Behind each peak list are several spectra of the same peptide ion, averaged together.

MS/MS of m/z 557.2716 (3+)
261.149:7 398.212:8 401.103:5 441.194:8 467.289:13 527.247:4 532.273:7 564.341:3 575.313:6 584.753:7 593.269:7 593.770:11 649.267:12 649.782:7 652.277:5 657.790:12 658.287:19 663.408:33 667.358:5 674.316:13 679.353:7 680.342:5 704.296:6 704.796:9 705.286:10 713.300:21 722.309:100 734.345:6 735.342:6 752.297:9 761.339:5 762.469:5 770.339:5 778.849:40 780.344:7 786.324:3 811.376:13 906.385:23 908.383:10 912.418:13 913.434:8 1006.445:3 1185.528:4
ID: LLEEC[+57.0215]ITHFEHNK
Conf.: firm, 99%
Monoisotopic mass: 1668.7930 Da; Cleavages seen: 10 of 12; Order not fixed by the main ion series: C5-I6, N12-K13
Fragment annotation:
* 261.149 = y2
* 398.212 = y3
* 527.247 = y4
* 584.753 = y9-NH3++
* 593.269 = y9++
* 657.790 = y10++
* 658.287 = y10++ 13C
* 674.316 = y5
* 713.300 = y11-H2O++
* 722.309 = y11++
* 770.339 = y12-NH3++
* 778.849 = y12++
* 811.376 = y6
* 912.418 = y7
* 913.434 = y7 13C
* 1185.528 = y9

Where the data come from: The analysed material came from Zea mays. Fragmented by CID.